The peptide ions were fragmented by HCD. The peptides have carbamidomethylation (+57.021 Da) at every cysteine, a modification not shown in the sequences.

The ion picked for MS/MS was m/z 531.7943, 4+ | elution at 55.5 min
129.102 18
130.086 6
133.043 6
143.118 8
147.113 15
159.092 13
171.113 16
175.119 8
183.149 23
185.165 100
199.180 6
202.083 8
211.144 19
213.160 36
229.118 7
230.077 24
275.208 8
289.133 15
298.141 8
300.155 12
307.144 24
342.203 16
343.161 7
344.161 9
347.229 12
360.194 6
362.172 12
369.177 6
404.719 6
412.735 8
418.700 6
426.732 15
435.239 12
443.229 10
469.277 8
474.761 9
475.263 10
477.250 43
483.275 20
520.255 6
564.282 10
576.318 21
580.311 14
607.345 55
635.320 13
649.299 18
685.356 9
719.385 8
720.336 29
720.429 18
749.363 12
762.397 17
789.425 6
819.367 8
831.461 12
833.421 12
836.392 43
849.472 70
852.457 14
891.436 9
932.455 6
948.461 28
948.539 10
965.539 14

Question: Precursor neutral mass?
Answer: 2123.148 Da, found by subtracting 1.00728 from the m/z and multiplying the difference by 4.

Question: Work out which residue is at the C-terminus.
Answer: Residue: lysine (K).

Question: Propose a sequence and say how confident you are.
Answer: PDKLQQAALPLLSNAECKK
Certainty: 99%
Alternative assignments: none found

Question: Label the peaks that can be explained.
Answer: 836.392 = y7, 483.275 = b9²⁺, 129.102 = y1-H2O, 426.732 = b8²⁺, 147.113 = y1, 965.539 = b9, 580.311 = y10²⁺, 852.457 = b8, 635.320 = y5, 749.363 = y6, 435.239 = y3, 475.263 = b9-NH3²⁺+i, 564.282 = y4, 474.761 = b9-NH3²⁺, 275.208 = y2, 819.367 = y7-NH3, 130.086 = y1-NH3, 133.043 = immonium C(cam), 418.700 = y7²⁺, 932.455 = y8-NH3

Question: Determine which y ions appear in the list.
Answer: y1, y2, y3, y4, y5, y6, y7 and y10.